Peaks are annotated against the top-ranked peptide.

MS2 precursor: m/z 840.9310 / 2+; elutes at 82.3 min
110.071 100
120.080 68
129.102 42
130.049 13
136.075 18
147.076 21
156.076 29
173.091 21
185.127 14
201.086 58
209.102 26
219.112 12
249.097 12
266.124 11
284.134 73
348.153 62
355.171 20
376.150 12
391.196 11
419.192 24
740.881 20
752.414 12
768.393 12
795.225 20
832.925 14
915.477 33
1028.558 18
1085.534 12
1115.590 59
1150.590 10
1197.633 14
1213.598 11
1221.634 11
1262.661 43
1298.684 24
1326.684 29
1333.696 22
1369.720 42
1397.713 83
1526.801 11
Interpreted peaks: 147.076 -> y1 +Q, 284.134 -> y2 +H, 355.171 -> y3 +A, 752.414 -> y6 +RQL, 915.477 -> y7 +Y, 1028.558 -> y8 +L, 1115.590 -> y9 +S, 1262.661 -> y10 +F, 1333.696 -> y11 +A, 740.881 -> y12^2 +F, 201.086 -> b2 +AE, 348.153 -> b3 +F, 419.192 -> b4 +A, 1085.534 -> b9, 1213.598 -> b10 +Q, 1326.684 -> b11 +L, 1397.713 -> b12 +A, 130.049 -> y1-17, 266.124 -> y2-18, 173.091 -> a2, 391.196 -> a4, 1298.684 -> a11, 1369.720 -> a12, 185.127 -> internal-LA, 209.102 -> internal-AH, 219.112 -> internal-FA, 110.071 -> immonium H, 120.080 -> immonium F, 136.075 -> immonium Y
Rank 1: AEFAFSLYRQLAHQ [very high]
PTMs: none
Intensity explained: 84%
From protein: Alpha-1-antitrypsin (SERPINA1, P01009)
Position in protein: 55-68
Protein's organism: Homo sapiens
Neutral mass: 1679.847 Da

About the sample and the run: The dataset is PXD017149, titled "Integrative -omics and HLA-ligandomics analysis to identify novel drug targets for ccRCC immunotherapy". The sample originates from Homo sapiens. Experimental condition: material: tumor tissue; clinical group: clear cell renal cell carcinoma; extract: HLA class II peptides (Tü39 and L243 immunoprecipitation). The peptides under study were measured in the absence of a protease digestion step. MS instrument: LTQ Orbitrap | fragmentation: HCD.